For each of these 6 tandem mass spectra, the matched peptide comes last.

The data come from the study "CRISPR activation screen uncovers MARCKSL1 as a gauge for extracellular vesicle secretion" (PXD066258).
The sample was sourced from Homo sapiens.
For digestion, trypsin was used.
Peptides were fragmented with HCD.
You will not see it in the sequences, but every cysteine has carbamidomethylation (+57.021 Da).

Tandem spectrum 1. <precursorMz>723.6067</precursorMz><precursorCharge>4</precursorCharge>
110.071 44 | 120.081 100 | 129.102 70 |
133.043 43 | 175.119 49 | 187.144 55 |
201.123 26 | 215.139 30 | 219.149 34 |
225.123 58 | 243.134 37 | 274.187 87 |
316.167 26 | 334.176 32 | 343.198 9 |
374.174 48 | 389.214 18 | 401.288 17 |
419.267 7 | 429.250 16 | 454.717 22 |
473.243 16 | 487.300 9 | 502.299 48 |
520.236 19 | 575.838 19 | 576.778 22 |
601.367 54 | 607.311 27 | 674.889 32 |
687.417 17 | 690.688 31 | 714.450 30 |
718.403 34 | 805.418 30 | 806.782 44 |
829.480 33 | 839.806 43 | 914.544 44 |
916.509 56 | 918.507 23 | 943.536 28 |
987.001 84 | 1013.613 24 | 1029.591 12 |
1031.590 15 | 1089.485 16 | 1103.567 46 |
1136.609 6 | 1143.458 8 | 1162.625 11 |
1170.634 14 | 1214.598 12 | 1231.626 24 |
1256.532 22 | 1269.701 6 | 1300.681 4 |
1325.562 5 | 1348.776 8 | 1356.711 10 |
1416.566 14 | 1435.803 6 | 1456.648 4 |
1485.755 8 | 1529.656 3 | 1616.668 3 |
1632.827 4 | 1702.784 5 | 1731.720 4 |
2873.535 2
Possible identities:
  VFSIPFHKDCGEDGLCISDLVLDVR - fairly confident
Error: -0.6 ppm
Explained intensity: 38%
Bonds covered: 11 of 24
Peak labels: 110.071 imm H, 120.081 imm F, 133.043 imm C(cam), 175.119 y1, 219.149 a2, 274.187 y2, 316.167 b3-H2O, 334.176 b3, 389.214 y3, 429.250 b4-H2O, 502.299 y4, 601.367 y5, 714.450 y6, 829.480 y7, 916.509 y8, 1029.591 y9, 1089.485 b19(2+), 1702.784 b15

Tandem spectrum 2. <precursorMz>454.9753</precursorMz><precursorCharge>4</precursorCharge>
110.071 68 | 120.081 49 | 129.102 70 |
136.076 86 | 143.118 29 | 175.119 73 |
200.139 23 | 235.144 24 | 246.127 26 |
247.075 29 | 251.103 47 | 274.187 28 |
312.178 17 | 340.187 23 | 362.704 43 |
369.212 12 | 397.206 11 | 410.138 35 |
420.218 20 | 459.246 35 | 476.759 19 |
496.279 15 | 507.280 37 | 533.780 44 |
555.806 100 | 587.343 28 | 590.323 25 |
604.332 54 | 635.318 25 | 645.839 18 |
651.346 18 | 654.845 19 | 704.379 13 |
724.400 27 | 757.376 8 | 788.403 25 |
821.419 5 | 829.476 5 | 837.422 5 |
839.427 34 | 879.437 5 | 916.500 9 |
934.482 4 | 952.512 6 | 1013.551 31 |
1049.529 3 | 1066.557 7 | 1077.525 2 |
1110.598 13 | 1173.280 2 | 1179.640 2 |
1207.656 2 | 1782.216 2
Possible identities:
  MDYVEINIDHKFHR - confident
Error: -0.3 ppm
Explained intensity: 52%
Bonds covered: 12 of 13
Peak labels: 110.071 imm H, 120.081 imm F, 136.076 imm Y, 175.119 y1, 247.075 b2, 312.178 y2, 362.704 y5(2+), 410.138 b3, 420.218 y6(2+), 459.246 y3, 476.759 y7(2+), 533.780 y8(2+), 587.343 y4, 590.323 y9(2+), 645.839 y10-H2O(2+), 654.845 y10(2+), 704.379 y11(2+), 724.400 y5, 821.419 y6-H2O, 839.427 y6, 952.512 y7, 1049.529 y8-NH3, 1066.557 y8, 1179.640 y9

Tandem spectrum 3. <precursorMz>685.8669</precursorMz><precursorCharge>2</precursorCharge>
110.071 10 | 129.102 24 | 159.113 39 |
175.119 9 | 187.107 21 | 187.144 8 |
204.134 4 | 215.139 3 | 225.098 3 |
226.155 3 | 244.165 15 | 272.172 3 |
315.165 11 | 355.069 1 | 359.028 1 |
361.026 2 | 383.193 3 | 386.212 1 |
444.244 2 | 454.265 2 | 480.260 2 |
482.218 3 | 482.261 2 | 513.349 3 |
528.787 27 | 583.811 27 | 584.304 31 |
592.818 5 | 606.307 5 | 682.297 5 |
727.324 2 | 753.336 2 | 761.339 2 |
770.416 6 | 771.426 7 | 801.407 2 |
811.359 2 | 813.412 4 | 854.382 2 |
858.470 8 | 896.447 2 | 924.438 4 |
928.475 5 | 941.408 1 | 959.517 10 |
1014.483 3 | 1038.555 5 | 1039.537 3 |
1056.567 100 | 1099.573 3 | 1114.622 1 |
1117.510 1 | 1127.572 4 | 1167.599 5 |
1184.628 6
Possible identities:
  SVQPTSEERIPK - confident
Error: -0.7 ppm
Explained intensity: 78%
Bonds covered: 8 of 11
Peak labels: 129.102 y1-H2O, 159.113 a2, 187.107 b2, 226.155 y2-H2O, 244.165 y2, 315.165 b3, 480.260 y8(2+), 513.349 y4, 528.787 y9(2+), 583.811 y10-H2O(2+), 584.304 y10-NH3(2+), 592.818 y10(2+), 771.426 y6, 858.470 y7, 959.517 y8, 1014.483 b9, 1038.555 y9-H2O, 1039.537 y9-NH3, 1056.567 y9, 1099.573 a10, 1127.572 b10, 1167.599 y10-NH3, 1184.628 y10

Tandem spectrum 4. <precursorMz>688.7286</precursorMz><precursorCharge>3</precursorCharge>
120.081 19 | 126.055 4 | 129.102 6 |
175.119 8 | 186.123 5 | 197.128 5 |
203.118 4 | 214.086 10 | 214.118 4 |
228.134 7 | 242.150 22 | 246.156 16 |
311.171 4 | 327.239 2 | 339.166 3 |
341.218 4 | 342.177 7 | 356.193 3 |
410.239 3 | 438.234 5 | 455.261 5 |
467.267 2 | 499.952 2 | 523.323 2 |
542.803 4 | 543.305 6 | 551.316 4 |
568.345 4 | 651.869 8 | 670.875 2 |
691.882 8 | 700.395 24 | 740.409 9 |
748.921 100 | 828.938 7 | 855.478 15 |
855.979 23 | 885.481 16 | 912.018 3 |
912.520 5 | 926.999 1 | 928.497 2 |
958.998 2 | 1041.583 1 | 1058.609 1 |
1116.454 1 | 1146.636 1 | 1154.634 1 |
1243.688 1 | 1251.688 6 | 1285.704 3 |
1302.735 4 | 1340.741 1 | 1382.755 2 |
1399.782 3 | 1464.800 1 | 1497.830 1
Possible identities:
  GALINVPPPFLGLPRFEAR - fairly confident
Error: -2.0 ppm
Explained intensity: 75%
Bonds covered: 8 of 18
Peak labels: 120.081 imm F, 175.119 y1, 186.123 NV-CO internal, 197.128 VP internal, 214.118 NV internal, 228.134 IN internal, 242.150 b3, 246.156 y2, 311.171 NVP internal, 341.218 LIN internal, 455.261 PPFL internal, 551.316 b6-NH3, 568.345 b6, 651.869 y11(2+), 691.882 y12-NH3(2+), 700.395 y12(2+), 740.409 y13-NH3(2+), 748.921 y13(2+), 855.478 y15(2+), 855.979 y15(2+)+i, 912.018 y16(2+), 912.520 y16(2+)+i, 928.497 y8-NH3, 1041.583 y9-NH3, 1058.609 y9, 1285.704 y11-NH3, 1302.735 y11, 1382.755 y12-NH3, 1399.782 y12

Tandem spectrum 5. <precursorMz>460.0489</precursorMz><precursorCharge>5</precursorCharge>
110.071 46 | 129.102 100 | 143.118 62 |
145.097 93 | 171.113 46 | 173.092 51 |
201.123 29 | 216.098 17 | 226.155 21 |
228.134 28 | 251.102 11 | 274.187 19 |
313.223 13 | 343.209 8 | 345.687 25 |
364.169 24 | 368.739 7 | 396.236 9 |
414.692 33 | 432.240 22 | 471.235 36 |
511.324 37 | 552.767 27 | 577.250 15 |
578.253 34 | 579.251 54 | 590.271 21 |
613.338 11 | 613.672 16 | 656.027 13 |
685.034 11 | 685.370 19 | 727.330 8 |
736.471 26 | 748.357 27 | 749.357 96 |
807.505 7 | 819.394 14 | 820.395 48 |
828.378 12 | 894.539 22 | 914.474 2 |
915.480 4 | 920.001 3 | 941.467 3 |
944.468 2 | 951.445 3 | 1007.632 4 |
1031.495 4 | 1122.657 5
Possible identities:
  TAASGAAGDKDTKDISAPKPGPLK - fairly confident
Error: +0.5 ppm
Explained intensity: 39%
Bonds covered: 10 of 23
Peak labels: 129.102 y1-H2O, 145.097 a2, 173.092 b2, 216.098 ASG internal, 368.739 y7(2+), 511.324 y5, 613.338 y18(3+), 613.672 y18(3+)+i, 656.027 y20(3+), 685.034 y21(3+), 685.370 y21(3+)+i, 736.471 y7, 807.505 y8, 820.395 b18-H2O(2+), 894.539 y9, 1007.632 y10, 1122.657 y11

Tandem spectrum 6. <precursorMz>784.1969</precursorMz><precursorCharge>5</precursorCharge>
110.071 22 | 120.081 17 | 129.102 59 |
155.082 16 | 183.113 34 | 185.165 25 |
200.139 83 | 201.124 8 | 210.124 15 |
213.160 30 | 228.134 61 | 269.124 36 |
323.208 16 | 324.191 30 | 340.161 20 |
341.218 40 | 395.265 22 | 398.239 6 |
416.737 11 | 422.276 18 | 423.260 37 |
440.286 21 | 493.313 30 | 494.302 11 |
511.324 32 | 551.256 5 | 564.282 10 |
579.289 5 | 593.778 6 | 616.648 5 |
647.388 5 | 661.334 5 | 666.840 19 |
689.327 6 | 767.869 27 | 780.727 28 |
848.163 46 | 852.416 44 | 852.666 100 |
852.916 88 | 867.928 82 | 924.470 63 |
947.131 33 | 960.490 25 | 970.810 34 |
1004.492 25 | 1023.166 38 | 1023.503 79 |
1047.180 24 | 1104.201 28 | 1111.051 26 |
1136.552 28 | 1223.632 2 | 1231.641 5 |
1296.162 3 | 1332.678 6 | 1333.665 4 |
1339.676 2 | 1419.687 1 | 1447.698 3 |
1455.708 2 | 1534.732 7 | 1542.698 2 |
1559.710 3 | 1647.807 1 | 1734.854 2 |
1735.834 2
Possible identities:
  QVLVAPGNAGTACSEKISNTAISISDHTALAQFCKEK - fairly confident
Error: +0.6 ppm
Explained intensity: 64%
Bonds covered: 17 of 36
Peak labels: 110.071 imm H, 120.081 imm F, 129.102 y1-H2O, 155.082 PG internal, 183.113 IS-H2O internal, 185.165 VL-CO internal, 200.139 a2, 201.124 IS internal, 210.124 b2-H2O, 213.160 VL internal, 228.134 b2, 269.124 PGN internal, 323.208 b3-H2O, 324.191 b3-NH3, 340.161 APGN internal, 341.218 b3, 422.276 b4-H2O, 423.260 b4-NH3, 440.286 b4, 493.313 b5-H2O, 494.302 b5-NH3, 511.324 b5, 564.282 y4, 616.648 y16(3+), 647.388 b7-H2O, 666.840 y11(2+), 767.869 y13(2+), 867.928 y15(2+), 924.470 y16(2+), 1023.166 y28(3+), 1023.503 y28(3+)+i, 1111.051 y20(2+), 1231.641 y22(2+), 1296.162 y23(2+), 1332.678 y11, 1339.676 y24(2+), 1419.687 y25(2+), 1447.698 y12, 1534.732 y13, 1647.807 y14, 1734.854 y15